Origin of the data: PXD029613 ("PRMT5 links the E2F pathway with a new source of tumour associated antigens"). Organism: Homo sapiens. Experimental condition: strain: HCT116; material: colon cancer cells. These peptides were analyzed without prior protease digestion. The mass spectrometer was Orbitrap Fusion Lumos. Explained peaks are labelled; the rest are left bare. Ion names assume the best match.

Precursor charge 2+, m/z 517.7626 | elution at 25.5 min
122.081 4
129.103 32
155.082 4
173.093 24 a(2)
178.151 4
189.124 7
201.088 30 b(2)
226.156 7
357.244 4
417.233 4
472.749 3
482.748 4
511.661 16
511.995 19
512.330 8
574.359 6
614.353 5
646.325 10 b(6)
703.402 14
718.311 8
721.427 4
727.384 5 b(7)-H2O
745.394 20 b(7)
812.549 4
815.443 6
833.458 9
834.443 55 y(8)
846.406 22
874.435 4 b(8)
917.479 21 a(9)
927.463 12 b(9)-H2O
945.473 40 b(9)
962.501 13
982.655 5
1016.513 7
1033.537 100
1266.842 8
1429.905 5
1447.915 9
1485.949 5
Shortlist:
- AEGLM(+15.99)KVEAA (prob. 90%)
Molecular formula: C43H75N11O16S; Precursor error: -0.7 ppm; Share of listed intensity explained: 39%; Bonds covered: 5 of 9; Observed mass: 1033.511 Da; Order taken from the database: A1-E2, G3-K6